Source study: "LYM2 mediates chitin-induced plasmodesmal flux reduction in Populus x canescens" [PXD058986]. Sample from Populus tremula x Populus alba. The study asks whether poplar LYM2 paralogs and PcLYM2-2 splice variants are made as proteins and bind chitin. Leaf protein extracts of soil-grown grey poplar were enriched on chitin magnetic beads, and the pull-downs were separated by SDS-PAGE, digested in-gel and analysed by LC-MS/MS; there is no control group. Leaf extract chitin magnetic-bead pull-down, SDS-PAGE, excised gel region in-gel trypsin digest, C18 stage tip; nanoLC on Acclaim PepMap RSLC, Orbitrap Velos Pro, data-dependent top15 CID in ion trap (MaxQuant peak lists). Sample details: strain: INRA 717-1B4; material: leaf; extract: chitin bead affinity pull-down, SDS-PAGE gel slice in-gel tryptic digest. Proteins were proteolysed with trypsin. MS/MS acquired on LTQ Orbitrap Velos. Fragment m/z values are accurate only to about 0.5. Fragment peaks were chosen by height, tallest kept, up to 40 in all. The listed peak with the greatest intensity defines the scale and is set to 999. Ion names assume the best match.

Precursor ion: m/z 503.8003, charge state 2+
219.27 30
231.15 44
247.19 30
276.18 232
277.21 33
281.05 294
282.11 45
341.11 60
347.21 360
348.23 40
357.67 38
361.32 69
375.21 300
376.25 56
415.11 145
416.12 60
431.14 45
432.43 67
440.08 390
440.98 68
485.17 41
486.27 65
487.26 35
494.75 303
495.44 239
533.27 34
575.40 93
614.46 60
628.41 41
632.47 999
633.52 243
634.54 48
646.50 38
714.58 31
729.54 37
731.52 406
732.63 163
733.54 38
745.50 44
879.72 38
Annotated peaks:
| m/z | ion |
|---|---|
| 632.47 | y6 |
| 731.52 | y7 |
| 440.08 | y8^2+ |
| 347.21 | a4 |
| 494.75 | prec-H2O^2+ |
| 375.21 | b4 |
| 633.52 | y6 isotope |
| 276.18 | b3 |
| 732.63 | y7 isotope |
| 575.40 | y5 |
| 361.32 | y3 |
| 614.46 | y6-H2O |
| 376.25 | b4 isotope |
| 628.41 | b7-H2O |
| 646.50 | b7 |
| 729.54 | b8-H2O |
| 533.27 | b6 |
| 714.58 | y7-NH3 |
Best match: AGFVGTITLK
Confidence: 99%
Also possible: n/a
Error: +0.2 ppm | Backbone bonds with an ion: 6 of 9 | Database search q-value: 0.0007 | Observed mass: 1005.586 Da | Stretches of unproven order: A1-G2, T8-K10